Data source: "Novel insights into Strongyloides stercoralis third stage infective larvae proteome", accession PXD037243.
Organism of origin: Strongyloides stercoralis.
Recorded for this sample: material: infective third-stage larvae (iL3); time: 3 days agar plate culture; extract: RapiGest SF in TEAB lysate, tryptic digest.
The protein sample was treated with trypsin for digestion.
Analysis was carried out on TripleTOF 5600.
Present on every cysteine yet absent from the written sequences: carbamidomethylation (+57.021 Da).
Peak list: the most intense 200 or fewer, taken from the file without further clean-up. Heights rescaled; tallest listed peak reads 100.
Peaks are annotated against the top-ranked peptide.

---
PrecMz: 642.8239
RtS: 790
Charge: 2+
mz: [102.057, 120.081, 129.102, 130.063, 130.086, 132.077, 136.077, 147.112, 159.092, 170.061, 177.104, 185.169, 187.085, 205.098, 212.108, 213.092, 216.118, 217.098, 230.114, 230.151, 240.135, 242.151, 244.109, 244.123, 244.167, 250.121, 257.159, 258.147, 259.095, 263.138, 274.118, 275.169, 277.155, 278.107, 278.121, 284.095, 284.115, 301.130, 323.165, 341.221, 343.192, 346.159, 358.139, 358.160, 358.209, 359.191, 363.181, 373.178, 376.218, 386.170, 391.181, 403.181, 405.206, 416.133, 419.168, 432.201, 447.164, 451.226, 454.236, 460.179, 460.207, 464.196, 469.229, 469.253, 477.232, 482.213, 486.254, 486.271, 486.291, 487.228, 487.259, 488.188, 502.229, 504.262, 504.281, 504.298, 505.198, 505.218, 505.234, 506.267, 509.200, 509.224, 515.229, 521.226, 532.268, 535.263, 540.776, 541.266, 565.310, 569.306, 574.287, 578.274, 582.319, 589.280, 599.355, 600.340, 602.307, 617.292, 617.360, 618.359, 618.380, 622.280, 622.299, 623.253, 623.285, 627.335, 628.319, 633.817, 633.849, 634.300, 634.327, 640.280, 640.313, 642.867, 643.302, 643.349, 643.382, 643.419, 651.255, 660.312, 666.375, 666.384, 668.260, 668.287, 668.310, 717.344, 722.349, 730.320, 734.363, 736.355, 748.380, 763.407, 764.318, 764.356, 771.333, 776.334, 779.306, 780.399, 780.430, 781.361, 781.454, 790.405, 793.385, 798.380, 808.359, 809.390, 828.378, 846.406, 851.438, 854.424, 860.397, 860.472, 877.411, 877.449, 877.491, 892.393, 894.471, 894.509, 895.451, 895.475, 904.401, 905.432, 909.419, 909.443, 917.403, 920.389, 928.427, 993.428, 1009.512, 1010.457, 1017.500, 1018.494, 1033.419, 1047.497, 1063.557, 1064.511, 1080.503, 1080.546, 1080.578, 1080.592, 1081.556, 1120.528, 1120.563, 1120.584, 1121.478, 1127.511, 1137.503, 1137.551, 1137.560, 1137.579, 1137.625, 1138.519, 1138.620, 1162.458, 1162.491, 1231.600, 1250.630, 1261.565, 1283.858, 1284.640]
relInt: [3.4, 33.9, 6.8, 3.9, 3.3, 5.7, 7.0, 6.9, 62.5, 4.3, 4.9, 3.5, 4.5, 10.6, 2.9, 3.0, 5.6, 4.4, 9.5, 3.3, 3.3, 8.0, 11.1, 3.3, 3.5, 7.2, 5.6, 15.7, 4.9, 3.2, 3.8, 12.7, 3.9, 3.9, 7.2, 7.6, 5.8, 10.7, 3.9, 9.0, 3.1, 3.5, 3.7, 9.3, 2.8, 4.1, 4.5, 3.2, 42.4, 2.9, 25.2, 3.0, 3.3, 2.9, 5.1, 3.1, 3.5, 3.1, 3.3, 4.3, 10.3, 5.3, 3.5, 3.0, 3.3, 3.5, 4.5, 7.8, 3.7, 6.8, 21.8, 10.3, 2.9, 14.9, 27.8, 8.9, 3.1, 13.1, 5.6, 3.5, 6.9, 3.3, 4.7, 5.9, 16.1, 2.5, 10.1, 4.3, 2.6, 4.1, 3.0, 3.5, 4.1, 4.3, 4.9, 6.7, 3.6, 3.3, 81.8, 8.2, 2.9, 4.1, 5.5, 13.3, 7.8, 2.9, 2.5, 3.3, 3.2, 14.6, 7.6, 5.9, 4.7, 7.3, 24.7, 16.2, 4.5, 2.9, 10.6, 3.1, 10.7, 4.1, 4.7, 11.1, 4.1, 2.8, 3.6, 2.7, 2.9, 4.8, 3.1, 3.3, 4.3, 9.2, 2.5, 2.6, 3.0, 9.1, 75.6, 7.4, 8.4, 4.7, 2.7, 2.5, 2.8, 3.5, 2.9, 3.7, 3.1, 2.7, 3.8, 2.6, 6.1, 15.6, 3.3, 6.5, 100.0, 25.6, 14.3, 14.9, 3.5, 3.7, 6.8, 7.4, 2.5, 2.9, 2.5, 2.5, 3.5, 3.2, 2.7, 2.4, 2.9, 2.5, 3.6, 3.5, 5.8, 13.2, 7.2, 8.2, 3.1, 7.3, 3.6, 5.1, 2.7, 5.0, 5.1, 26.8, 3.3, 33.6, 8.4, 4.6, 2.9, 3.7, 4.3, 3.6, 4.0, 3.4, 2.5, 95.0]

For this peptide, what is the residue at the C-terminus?
Lysine, symbol K.

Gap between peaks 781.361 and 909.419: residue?
Taking the difference yields 128.058, in agreement with glutamine (Q), residue mass 128.059.

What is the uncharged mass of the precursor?
1283.633 Da = 2 × (m/z − 1.00728).

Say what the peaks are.
imm F 120.081
y1-H2O 129.102
y1-NH3 130.086
imm Y 136.077
y1 147.112
imm W 159.092
a2 177.104
b2-H2O 187.085
b2 205.098
int. QT 230.114
int. LQ 242.151
int. GW 244.109
y2-H2O 257.159
y2-NH3 258.147
y2 275.169
int. YL 277.155
int. WN 301.130
y3-H2O 358.209
y3-NH3 359.191
a3 363.181
y3 376.218
b3 391.181
y4-H2O 486.271
y4-NH3 487.259
b4-NH3 488.188
y4 504.281
b4 505.218
y8-NH3²⁺ 532.268
y8²⁺ 540.776
y5-H2O 599.355
y5-NH3 600.340
y5 617.360
y5 M+1 618.359
prec-H2O²⁺ 633.817
prec-NH3²⁺ 634.300
b5-NH3 651.255
b5 668.287
y6-NH3 763.407
y6 780.430
b6 781.361
y7-NH3 877.449
b7-NH3 892.393
y7 894.471
y7 M+1 895.475
b7 909.419
b8-NH3 993.428
b8 1010.457
y8 1080.546
y8 M+1 1081.556
b9-H2O 1120.528
y9 1137.579
prec 1284.640

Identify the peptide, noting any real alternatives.
FGWNYLQTQK - 99%

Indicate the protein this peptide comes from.
Serine/threonine-protein phosphatase (A0AAF5DEQ7), residues 823 to 832; number of other genes with the same peptide: 1.

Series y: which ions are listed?
y1, y2, y3, y4, y5, y6, y7, y8 and y9.

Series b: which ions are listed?
b2, b3, b4, b5, b6, b7 and b8.